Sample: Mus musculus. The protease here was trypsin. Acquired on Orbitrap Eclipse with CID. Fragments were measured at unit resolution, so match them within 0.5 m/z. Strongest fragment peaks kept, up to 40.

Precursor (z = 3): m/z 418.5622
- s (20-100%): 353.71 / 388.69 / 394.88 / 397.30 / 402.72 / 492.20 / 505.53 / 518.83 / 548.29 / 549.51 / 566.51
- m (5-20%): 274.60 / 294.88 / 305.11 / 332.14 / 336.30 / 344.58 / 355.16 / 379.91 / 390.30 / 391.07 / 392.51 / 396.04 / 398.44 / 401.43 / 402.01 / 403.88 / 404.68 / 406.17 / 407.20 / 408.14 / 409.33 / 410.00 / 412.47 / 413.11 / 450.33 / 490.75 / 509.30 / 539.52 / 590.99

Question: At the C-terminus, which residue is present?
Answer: A, that is, alanine.

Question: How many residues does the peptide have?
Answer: It contains 9 residues.

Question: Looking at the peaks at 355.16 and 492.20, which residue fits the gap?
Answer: A gap of 137.04 fits histidine (H), residue mass 137.06.

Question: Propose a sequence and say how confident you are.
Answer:
- [TMTpro]-FGGPVHHQA | confident

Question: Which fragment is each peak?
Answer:
y3: 355.16
y4: 492.20
b2: 509.30
b3: 566.51
b6^2: 450.33
b7^2: 518.83

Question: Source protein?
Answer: ELAV-like protein 1 (Elavl1, P70372), residues 207 to 215.